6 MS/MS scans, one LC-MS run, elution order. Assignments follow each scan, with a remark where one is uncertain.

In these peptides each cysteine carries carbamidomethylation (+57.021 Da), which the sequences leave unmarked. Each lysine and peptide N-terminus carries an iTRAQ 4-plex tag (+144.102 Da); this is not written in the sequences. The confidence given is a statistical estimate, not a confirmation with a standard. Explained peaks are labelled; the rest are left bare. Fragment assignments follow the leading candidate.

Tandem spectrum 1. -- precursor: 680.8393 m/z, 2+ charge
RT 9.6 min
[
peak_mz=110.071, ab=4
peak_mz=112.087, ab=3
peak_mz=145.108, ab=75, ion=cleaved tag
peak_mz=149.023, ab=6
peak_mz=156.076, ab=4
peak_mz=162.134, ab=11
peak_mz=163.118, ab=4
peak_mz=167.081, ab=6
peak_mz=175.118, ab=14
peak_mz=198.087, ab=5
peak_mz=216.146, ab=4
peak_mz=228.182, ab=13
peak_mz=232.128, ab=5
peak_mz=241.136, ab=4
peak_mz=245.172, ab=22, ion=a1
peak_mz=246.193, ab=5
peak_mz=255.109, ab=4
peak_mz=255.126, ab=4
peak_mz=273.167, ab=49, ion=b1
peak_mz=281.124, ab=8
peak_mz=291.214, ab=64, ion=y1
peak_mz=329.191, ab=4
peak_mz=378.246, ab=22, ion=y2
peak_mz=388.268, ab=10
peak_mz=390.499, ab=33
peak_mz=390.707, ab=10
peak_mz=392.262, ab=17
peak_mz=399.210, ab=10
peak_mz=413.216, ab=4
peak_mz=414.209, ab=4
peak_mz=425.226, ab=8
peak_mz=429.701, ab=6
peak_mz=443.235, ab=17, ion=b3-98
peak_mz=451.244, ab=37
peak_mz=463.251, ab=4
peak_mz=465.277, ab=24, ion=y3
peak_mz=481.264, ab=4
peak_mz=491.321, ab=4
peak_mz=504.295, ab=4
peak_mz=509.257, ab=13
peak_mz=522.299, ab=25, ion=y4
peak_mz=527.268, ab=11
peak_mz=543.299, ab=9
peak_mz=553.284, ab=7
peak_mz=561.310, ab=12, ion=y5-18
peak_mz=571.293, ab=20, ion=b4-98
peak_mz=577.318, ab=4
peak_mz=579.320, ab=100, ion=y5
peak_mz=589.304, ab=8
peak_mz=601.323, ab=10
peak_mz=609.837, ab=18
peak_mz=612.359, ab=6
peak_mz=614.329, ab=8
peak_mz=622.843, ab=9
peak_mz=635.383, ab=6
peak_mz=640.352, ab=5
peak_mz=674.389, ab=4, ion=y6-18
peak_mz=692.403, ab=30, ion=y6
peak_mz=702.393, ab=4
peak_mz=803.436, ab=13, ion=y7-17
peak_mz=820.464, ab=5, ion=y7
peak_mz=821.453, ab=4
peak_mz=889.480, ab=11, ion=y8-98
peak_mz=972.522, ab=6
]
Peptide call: QTS(ph)QIGGSSK (prob. 85%) / QT(ph)SQIGGSSK (prob. 15%)
Positional isomers that this scan does not fully resolve.
Calculated mass: 1359.6639 Da
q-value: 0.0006
Observed mass: 1359.664 Da
Order not fixed by the main ion series: T2-S3

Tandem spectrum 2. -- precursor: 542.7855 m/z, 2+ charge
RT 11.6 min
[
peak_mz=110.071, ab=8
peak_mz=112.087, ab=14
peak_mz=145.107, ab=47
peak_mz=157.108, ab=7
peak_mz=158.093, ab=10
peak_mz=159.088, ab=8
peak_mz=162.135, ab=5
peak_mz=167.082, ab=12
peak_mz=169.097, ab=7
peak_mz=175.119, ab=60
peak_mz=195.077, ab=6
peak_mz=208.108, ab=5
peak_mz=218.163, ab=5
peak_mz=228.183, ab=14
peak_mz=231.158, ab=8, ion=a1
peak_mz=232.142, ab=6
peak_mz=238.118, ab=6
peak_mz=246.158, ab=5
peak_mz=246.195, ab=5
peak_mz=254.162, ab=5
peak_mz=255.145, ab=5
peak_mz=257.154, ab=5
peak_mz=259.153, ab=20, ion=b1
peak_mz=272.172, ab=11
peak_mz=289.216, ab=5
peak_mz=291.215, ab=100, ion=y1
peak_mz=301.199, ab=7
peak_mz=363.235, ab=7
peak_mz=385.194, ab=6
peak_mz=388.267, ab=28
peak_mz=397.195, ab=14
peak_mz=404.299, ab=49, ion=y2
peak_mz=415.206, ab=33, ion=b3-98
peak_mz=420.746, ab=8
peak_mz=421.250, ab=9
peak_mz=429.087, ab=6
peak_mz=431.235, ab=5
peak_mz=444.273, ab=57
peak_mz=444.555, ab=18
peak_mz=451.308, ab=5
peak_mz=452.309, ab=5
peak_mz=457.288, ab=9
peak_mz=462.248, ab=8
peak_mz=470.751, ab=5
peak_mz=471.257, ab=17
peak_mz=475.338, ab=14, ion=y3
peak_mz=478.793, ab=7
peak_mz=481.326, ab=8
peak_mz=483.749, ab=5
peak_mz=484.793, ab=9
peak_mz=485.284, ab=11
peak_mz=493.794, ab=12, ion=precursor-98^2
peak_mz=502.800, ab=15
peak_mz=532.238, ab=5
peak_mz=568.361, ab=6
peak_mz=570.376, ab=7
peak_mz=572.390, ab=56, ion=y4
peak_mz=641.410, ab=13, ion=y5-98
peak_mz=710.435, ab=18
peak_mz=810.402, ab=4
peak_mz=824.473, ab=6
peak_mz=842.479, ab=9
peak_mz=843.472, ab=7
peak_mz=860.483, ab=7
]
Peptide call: NSS(ph)PALK (prob. 90%) / NS(ph)SPALK (prob. 10%)
Positional isomers that this scan does not fully resolve.
Calculated mass: 1083.5569 Da
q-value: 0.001
Observed mass: 1083.556 Da
Order not fixed by the main ion series: S2-S3

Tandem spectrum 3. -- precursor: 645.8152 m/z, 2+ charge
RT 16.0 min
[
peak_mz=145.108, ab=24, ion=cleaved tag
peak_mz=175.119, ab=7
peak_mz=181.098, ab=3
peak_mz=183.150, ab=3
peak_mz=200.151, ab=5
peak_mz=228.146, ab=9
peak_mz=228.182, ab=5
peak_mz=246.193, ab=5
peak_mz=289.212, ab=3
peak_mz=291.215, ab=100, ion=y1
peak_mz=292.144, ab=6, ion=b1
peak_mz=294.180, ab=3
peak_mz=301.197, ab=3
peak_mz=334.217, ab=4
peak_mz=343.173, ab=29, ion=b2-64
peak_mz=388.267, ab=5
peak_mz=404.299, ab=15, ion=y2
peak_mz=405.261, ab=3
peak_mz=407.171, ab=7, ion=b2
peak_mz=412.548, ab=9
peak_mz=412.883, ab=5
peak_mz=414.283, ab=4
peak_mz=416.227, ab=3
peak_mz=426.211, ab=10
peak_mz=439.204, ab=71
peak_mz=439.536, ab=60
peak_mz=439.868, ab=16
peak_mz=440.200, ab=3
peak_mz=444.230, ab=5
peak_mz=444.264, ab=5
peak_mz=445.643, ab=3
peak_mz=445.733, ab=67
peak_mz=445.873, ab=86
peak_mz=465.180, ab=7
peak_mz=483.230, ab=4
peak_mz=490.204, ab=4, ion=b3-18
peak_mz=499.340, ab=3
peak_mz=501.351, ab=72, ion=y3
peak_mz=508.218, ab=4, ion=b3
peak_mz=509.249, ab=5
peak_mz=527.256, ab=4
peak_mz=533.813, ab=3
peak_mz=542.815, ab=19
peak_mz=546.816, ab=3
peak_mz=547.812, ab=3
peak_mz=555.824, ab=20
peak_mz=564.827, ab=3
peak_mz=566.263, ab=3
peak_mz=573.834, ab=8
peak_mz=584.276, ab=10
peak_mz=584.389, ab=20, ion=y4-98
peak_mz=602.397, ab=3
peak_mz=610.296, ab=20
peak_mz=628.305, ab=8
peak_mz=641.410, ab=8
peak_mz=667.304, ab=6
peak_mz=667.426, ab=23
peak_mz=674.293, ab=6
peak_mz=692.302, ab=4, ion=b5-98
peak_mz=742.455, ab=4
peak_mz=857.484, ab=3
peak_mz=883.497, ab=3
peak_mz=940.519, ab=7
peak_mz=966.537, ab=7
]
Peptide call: M(ox)DTTT(ph)PLK (prob. 55%) / M(ox)DTT(ph)TPLK (prob. 40%)
Positional isomers that this scan does not fully resolve.
Observed mass: 1289.616 Da

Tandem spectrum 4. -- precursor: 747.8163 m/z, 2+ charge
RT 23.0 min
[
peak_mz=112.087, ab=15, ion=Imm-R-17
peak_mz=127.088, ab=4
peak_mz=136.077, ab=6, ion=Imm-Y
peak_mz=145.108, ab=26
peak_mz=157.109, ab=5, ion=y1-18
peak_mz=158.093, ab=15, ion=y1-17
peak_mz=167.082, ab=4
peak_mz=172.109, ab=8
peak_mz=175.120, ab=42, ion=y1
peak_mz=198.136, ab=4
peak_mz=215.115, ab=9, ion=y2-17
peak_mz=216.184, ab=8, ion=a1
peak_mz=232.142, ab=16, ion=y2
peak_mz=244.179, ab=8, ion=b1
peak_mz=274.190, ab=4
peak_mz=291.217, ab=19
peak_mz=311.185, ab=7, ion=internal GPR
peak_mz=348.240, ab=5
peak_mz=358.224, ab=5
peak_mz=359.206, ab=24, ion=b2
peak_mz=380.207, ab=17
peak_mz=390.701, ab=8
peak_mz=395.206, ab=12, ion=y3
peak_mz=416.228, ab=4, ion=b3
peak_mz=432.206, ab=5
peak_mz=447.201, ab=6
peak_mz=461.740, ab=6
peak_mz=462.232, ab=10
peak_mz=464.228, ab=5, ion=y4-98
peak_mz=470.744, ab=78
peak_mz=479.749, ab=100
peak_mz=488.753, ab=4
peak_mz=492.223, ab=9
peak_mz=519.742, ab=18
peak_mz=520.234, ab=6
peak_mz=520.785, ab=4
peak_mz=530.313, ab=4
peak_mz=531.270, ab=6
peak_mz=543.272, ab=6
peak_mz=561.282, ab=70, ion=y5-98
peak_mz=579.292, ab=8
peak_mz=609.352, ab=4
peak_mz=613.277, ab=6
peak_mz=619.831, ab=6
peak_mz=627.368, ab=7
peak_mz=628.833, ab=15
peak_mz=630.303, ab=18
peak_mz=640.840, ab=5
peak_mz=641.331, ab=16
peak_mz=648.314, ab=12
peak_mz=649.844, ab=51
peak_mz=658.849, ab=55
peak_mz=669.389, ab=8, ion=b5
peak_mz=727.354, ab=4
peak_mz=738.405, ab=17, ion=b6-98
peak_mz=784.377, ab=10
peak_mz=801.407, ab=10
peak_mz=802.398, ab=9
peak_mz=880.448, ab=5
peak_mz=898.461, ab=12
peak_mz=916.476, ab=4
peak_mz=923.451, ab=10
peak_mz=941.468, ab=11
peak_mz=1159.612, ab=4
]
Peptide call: VDGPRS(ph)PS(ph)YGR (prob. 99%)
Calculated mass: 1493.6187 Da
Observed mass: 1493.618 Da
Order not fixed by the main ion series: P4-R5, S6-S8

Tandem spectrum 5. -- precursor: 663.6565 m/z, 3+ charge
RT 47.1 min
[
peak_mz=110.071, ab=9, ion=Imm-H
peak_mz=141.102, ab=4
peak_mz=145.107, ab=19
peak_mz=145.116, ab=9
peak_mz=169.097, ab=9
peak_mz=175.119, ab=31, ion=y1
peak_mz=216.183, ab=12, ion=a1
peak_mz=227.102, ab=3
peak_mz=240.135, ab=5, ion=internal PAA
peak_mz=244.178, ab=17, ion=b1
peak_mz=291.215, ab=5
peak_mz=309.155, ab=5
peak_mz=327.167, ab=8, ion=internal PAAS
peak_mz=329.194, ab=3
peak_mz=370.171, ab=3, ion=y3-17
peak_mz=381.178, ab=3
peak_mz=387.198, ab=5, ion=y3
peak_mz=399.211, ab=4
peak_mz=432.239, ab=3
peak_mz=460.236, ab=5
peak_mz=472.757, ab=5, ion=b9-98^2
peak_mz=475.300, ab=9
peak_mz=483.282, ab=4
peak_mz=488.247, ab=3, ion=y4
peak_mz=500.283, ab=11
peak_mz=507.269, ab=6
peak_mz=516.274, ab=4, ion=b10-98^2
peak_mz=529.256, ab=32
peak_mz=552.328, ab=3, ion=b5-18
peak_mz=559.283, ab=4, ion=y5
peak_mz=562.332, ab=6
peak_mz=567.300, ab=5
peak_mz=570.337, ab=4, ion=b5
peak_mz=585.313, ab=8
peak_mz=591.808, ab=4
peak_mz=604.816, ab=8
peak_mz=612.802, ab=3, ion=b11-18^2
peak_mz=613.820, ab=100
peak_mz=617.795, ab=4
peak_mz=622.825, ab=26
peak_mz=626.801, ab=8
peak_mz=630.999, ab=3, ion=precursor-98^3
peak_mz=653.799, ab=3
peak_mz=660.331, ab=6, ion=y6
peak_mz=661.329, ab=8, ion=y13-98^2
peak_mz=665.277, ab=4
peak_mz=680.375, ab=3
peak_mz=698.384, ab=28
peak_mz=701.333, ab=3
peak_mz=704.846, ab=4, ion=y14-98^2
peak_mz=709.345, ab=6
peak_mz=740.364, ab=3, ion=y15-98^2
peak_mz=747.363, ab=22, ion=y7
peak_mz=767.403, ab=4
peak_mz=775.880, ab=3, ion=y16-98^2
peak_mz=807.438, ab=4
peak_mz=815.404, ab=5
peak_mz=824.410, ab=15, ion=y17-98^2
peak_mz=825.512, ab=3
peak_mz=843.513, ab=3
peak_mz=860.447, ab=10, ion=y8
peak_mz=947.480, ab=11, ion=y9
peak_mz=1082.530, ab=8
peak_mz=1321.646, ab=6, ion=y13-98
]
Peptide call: VPAASPS(ph)AHSISTATPDR (prob. 99%)
Calculated mass: 1987.9486 Da
Observed mass: 1987.948 Da
Order not fixed by the main ion series: P2-S5, P6-H9, P16-D17

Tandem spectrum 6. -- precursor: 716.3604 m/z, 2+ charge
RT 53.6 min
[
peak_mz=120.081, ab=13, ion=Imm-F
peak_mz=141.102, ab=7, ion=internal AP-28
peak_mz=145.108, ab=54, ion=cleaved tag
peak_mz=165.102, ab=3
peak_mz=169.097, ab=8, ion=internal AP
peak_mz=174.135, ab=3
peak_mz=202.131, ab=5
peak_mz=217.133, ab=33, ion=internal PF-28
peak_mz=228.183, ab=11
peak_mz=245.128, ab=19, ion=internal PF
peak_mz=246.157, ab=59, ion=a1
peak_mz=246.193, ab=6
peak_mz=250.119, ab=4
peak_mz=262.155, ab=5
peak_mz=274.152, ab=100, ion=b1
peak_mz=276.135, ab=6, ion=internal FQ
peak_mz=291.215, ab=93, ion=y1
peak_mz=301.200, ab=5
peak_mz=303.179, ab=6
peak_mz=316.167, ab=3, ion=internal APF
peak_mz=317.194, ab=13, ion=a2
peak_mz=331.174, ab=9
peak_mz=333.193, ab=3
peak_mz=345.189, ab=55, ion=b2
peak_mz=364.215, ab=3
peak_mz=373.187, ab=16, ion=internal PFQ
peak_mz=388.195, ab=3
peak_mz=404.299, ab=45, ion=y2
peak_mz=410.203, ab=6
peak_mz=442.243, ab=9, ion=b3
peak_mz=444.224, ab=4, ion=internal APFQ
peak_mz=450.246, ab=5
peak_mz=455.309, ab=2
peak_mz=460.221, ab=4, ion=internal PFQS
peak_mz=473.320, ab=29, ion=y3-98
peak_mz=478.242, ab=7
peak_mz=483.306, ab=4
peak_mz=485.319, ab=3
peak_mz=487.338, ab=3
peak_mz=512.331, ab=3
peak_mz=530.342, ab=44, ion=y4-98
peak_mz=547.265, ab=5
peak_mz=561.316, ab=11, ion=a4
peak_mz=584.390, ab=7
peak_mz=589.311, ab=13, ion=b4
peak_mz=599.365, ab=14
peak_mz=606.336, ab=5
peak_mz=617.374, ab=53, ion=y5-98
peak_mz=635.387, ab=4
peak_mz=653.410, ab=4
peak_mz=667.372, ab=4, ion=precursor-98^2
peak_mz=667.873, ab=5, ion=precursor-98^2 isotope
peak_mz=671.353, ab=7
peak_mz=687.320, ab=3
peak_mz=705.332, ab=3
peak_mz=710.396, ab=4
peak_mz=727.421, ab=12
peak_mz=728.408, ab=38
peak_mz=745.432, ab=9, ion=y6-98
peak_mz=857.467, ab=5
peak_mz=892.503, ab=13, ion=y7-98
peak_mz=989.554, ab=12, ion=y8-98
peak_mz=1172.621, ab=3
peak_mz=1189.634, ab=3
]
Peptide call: EAPFQSGS(ph)LK (prob. 98%)
Calculated mass: 1430.7050 Da
Observed mass: 1430.706 Da
Order not fixed by the main ion series: Q5-S8

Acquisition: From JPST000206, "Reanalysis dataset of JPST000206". The sample material stems from Homo sapiens. IMAC phosphopeptide enrichment, iTRAQ labelling (metastatic 116/117, parent 114/115), SCX fractionation, reversed-phase LC-MS/MS on LTQ Orbitrap Velos with HCD or CID fragmentation. Sample details: strain: HCT116; material: cells; extract: IMAC phosphopeptide enrichment; itraq mix: metastatic clone (116, 117) and non-metastatic parent clone (114, 115). The digest was prepared with trypsin. Mass spectrometer used: LTQ Orbitrap Velos.